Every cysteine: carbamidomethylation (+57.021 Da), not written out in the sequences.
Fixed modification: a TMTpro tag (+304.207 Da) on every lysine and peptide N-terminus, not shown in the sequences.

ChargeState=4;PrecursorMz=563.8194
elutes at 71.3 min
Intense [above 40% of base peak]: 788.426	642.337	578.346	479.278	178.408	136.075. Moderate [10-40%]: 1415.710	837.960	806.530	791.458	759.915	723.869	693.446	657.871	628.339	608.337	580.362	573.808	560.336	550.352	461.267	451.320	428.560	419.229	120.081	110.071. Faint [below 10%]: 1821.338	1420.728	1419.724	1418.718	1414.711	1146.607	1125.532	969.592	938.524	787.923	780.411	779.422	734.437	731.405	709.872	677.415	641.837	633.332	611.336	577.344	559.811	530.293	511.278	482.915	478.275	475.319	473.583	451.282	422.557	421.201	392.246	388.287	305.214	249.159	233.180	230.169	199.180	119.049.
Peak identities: none made
Candidates: not identified
Measured neutral mass: 2251.248 Da

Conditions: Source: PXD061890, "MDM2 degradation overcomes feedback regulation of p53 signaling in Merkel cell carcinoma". Source species: Homo sapiens. Protease used: trypsin. Note that the data were acquired on Orbitrap Fusion Lumos with HCD fragmentation.